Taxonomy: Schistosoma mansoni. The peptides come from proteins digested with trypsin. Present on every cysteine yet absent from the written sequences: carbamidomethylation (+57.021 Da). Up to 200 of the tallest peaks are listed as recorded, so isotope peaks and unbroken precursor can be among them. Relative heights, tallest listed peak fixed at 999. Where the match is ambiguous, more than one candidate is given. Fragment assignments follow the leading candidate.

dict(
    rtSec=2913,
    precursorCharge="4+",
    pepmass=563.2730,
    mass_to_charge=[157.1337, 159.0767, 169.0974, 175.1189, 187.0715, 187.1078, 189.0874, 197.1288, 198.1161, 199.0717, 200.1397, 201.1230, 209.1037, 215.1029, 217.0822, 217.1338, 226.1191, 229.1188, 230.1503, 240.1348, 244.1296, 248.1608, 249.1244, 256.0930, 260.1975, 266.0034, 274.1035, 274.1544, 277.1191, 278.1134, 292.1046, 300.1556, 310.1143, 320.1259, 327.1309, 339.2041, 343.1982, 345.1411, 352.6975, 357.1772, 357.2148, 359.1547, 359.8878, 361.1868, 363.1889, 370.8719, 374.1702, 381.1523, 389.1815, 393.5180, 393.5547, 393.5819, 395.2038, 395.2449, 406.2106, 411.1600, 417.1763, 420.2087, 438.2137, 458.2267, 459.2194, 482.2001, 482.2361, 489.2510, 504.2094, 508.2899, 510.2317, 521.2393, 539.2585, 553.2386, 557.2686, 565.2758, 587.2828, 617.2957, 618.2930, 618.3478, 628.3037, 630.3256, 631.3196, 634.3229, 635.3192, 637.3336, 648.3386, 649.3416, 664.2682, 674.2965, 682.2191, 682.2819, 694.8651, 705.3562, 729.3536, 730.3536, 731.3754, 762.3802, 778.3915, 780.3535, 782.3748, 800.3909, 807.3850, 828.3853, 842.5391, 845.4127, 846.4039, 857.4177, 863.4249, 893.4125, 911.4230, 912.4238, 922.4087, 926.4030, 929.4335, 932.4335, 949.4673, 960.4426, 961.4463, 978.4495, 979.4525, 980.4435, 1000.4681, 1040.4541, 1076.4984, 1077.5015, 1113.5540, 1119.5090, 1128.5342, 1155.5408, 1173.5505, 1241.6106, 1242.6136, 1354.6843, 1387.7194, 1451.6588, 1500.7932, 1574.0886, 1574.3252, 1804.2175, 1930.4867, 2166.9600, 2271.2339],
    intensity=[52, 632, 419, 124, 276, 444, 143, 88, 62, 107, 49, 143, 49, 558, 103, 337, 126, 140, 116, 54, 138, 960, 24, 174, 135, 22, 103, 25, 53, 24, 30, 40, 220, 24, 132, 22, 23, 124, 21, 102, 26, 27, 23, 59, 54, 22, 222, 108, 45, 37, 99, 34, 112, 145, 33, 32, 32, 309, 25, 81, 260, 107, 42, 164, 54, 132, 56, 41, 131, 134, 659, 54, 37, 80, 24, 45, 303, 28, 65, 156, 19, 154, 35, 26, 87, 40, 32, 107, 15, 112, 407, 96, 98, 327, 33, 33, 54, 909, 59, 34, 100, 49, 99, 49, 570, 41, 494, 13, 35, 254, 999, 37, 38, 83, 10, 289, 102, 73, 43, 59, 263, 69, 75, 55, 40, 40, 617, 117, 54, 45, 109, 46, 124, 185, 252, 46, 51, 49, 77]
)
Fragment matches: 248.16: y_2 +TK, 363.19: y_3 +D, 420.21: y_4 +G, 557.27: y_5 +H, 628.30: y_6 +A, 729.35: y_7 +T, 800.39: y_8 +A, 929.43: y_9 +E, 1076.50: y_10 +F, 1173.55: y_11 +P, 587.28: y_11(2+), 215.10: b_2 +VD, 482.24: b_9(2+), 539.26: b_10(2+) +N, 230.15: y_2-H2O, 782.37: y_8-H2O, 911.42: y_9-H2O, 1155.54: y_11-H2O, 187.11: a_2, 159.08: TG internal, 189.09: DT-CO internal, 199.07: DT-H2O internal, 201.12: LD-CO internal, 209.10: AH internal, 217.08: DT internal, 229.12: LD internal, 244.13: DK internal, 249.12: FE-CO internal, 256.09: DTG-H2O internal, 274.10: DTG internal, 277.12: FE internal, 278.11: YN internal, 300.16: ALD internal, 310.11: HGD internal, 343.20: TGAL internal, 345.14: DTGA internal, 357.18: GALD internal, 357.21: LDK internal, 374.17: PFE internal, 381.15: AHGD internal, 406.21: KYN internal, 411.16: HGDT internal, 521.24: DKYN internal, 617.30: PFEATA internal, 730.35: y_7 13C, 912.42: y_9-H2O 13C, 1077.50: y_10 13C
Top hit: VDTGALDKYNPFEATAHGDTK, probability 0.99
PTMs: none; Chemical formula: C98H148N26O35; Calculated monoisotopic mass: 2249.0600 Da; Precursor error: +1.3 ppm; Bonds covered: 12 of 20; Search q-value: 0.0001; Protein match: Secretory carrier-associated membrane protein (G4VH48); Position in protein: 26-46
Likely also present: EAIEKFDGYELYGR (3+, m/z 563.94): 175.12: y_1, 395.20: y_3, 508.29: y_4, 637.33: y_5, 857.42: y_7, 1119.51: y_9